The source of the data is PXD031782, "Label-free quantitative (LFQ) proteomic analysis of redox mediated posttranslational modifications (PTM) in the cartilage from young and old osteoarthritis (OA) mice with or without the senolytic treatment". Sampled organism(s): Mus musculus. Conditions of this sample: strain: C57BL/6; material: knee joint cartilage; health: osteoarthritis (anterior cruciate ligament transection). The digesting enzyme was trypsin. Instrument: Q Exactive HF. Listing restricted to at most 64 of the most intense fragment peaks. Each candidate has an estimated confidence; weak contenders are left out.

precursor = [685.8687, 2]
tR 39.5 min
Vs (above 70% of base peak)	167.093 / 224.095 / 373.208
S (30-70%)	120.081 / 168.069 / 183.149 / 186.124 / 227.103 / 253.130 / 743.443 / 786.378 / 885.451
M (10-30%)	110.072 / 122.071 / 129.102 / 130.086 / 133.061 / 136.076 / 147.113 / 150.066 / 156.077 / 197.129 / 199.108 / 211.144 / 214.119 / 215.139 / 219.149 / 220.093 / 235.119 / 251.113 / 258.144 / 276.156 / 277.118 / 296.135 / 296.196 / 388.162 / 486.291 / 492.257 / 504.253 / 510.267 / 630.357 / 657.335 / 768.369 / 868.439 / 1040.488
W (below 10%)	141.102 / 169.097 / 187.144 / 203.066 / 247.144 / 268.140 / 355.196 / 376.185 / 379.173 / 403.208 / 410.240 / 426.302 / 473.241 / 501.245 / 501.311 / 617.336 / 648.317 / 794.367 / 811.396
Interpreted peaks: y1 +K (147.113); y2 +E (276.156); y3 +P (373.208); y4 +L (486.291); b2 +[+57.0215]-HT (296.135); b4 +TI (510.267); b5 +F (657.335); b6 +E (786.378); b7 +V (885.451); y1-18 (129.102); y1-17 (130.086); y2-18 (258.144); y3-18 (355.196); b3-18 (379.173); b4-18 (492.257); b6-18 (768.369); a1 (167.093); a2 (268.140); internal-FEV (376.185); imm. H (110.072); imm. F (120.081)
Possible sequences: {"[+57.0215]-HTTIFEVLPEK": "possible", "H[+57.0215]TTIFEVLPEK": "unlikely"}
Measured neutral mass: 1369.723 Da